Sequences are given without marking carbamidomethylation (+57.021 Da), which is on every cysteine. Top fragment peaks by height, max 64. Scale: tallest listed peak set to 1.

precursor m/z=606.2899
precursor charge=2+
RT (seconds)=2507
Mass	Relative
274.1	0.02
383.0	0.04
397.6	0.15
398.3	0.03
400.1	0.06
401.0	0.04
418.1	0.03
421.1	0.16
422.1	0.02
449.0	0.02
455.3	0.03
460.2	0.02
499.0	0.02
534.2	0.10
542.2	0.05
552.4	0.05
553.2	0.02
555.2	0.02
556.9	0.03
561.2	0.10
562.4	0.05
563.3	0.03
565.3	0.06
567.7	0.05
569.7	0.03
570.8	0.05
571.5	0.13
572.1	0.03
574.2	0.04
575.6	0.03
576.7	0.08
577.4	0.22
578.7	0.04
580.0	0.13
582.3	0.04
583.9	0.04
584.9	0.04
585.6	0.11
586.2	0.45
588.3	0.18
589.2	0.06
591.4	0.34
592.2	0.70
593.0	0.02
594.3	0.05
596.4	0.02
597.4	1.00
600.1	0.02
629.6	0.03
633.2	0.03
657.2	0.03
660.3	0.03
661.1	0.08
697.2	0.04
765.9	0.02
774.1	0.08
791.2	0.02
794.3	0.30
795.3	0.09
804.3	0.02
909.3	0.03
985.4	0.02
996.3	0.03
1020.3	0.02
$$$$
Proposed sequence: QSSDPYIM[+15.9949]VR
Confidence: high
Could also be: none found
Chemical formula: C51H82N14O18S
Backbone bonds with an ion: 7 of 9
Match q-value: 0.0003
Order not fixed by the main ion series: Q1-S2, V9-R10
Annotation: y2 = 274.1, y6²⁺ = 397.6, b4-H2O = 400.1, b4 = 418.1, y3 = 421.1, y3 13C = 422.1, y4 = 534.2, precursor-H2O²⁺ = 597.4, b6-H2O = 660.3, b6-NH3 = 661.1, y5 = 697.2, b7-NH3 = 774.1, b7 = 791.2, y6 = 794.3, y6 13C = 795.3, y7 = 909.3, y8 = 996.3, b9-NH3 = 1020.3

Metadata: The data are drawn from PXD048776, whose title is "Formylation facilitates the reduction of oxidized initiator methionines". Species: Escherichia coli. Recorded for this sample: method: C18 nanoLC, Orbitrap Fusion Lumos, positive mode, DDA CID. Digested with trypsin. Tandem mass spectra were obtained by CID. The fragment scans are low resolution (about ±0.5 m/z).